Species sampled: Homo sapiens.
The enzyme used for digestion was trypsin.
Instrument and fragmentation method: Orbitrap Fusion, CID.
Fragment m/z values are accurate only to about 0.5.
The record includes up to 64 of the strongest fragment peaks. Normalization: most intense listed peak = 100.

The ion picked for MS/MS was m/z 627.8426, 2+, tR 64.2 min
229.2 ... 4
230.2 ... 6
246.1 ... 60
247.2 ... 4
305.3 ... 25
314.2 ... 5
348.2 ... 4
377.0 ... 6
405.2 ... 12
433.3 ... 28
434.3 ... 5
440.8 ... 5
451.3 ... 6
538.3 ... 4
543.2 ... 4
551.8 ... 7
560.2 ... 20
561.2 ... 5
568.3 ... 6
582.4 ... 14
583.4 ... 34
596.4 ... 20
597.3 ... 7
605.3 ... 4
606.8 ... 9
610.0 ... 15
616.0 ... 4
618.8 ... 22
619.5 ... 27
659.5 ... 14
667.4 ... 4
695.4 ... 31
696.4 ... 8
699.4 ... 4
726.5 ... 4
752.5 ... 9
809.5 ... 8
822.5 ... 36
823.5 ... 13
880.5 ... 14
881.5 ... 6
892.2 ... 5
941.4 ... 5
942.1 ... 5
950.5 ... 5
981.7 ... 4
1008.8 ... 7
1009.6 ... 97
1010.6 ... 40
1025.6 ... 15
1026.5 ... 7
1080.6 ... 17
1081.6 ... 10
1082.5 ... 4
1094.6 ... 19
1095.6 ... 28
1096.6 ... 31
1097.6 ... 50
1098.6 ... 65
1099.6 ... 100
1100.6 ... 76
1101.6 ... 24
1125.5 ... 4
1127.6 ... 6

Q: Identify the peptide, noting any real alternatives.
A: [TMTpro]-QYVGGAEAR (99%)

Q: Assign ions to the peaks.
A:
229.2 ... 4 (y2-NH3)
230.2 ... 6 (none)
246.1 ... 60 (y2)
247.2 ... 4 (none)
305.3 ... 25 (none)
314.2 ... 5 (none)
348.2 ... 4 (none)
377.0 ... 6 (none)
405.2 ... 12 (a1)
433.3 ... 28 (b1)
434.3 ... 5 (b1 isotope)
440.8 ... 5 (none)
451.3 ... 6 (none)
538.3 ... 4 (none)
543.2 ... 4 (y6-NH3)
551.8 ... 7 (none)
560.2 ... 20 (y6)
561.2 ... 5 (y6 isotope)
568.3 ... 6 (a2)
582.4 ... 14 (none)
583.4 ... 34 (none)
596.4 ... 20 (b2)
597.3 ... 7 (b2 isotope)
605.3 ... 4 (none)
606.8 ... 9 (none)
610.0 ... 15 (none)
616.0 ... 4 (none)
618.8 ... 22 (prec-H2O 2+)
619.5 ... 27 (none)
659.5 ... 14 (y7)
667.4 ... 4 (a3)
695.4 ... 31 (b3)
696.4 ... 8 (b3 isotope)
699.4 ... 4 (none)
726.5 ... 4 (none)
752.5 ... 9 (b4)
809.5 ... 8 (b5)
822.5 ... 36 (y8)
823.5 ... 13 (y8 isotope)
880.5 ... 14 (b6)
881.5 ... 6 (b6 isotope)
892.2 ... 5 (none)
941.4 ... 5 (none)
942.1 ... 5 (none)
950.5 ... 5 (none)
981.7 ... 4 (a7)
1008.8 ... 7 (none)
1009.6 ... 97 (b7)
1010.6 ... 40 (b7 isotope)
1025.6 ... 15 (none)
1026.5 ... 7 (none)
1080.6 ... 17 (b8)
1081.6 ... 10 (b8 isotope)
1082.5 ... 4 (none)
1094.6 ... 19 (none)
1095.6 ... 28 (none)
1096.6 ... 31 (none)
1097.6 ... 50 (none)
1098.6 ... 65 (none)
1099.6 ... 100 (none)
1100.6 ... 76 (none)
1101.6 ... 24 (none)
1125.5 ... 4 (none)
1127.6 ... 6 (none)

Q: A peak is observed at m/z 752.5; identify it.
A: The peak at m/z 752.5 belongs to b4, i.e. the first 4 residues (QYVG), charge 1+.

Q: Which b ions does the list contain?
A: b1, b2, b3, b4, b5, b6, b7 and b8.

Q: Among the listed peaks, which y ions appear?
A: y2, y6, y7 and y8.